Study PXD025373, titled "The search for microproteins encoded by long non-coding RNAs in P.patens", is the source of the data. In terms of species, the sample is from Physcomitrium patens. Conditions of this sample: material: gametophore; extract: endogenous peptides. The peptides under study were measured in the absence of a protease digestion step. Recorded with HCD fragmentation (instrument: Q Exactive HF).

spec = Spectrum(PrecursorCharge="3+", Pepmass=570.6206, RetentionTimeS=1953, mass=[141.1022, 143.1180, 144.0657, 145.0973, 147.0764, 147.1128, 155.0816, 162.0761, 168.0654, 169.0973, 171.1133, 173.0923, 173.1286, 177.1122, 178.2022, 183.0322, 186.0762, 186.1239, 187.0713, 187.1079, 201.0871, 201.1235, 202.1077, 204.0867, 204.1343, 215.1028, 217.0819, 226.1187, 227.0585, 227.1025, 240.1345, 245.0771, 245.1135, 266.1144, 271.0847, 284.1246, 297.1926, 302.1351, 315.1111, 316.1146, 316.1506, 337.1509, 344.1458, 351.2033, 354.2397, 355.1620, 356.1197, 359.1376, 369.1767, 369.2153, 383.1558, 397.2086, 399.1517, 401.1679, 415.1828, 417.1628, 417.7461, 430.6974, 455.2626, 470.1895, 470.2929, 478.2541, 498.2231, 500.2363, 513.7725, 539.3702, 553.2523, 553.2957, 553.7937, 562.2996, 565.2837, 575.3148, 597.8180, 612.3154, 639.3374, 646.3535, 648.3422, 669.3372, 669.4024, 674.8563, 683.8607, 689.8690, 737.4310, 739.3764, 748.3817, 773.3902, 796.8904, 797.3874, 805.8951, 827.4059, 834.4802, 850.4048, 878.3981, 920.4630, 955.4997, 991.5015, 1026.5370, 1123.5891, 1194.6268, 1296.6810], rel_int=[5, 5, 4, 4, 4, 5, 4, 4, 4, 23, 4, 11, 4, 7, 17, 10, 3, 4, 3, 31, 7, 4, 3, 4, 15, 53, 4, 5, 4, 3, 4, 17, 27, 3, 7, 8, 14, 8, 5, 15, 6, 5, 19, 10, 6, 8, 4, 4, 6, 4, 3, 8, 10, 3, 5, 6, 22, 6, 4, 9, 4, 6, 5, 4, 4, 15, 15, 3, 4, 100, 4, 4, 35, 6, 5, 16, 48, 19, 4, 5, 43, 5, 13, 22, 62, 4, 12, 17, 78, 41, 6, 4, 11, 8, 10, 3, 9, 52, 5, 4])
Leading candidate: VDEATAPAKSAGGGFFGK
Probability correct: 99%
Chemical formula: C76H116N20O25 | Monoisotopic mass: 1708.8420 Da | Mass error: -1.2 ppm | Bonds covered: 14 of 17 | Protein: Uncharacterized protein (LOC112281944, A9RJU4) | Location: 236-253 | Protein's organism: Physcomitrium patens | Precursor neutral mass: 1708.840 Da
Peak identities: 147.11: y1, 204.13: y2, 351.20: y3, 612.32: y6, 669.34: y7, 827.41: y9, 955.50: y10, 478.25: y10 2+, 1026.54: y11, 513.77: y11 2+, 1123.59: y12, 562.30: y12 2+, 1194.63: y13, 597.82: y13 2+, 648.34: y14 2+, 683.86: y15 2+, 748.38: y16 2+, 805.90: y17 2+, 215.10: b2, 344.15: b3, 415.18: b4, 186.12: y2-H2O, 553.30: y12-H2O 2+, 639.34: y14-H2O 2+, 674.86: y15-H2O 2+, 739.38: y16-H2O 2+, 796.89: y17-H2O 2+, 797.39: y17-NH3 2+, 498.22: b5-H2O, 187.11: a2, 316.15: a3, 141.10: int(AP-CO), 145.10: int(AT-CO), 155.08: int(AT-H2O), 169.10: int(AP), 173.09: int(AT), 201.09: int(EA), 217.08: int(DE-CO), 240.13: int(APA), 245.08: int(DE), 284.12: int(EAT-H2O), 297.19: int(PAK), 302.14: int(EAT), 316.11: int(DEA), 417.16: int(DEAT), 455.26: int(PAKSA), 553.79: y12-H2O 2+ isotope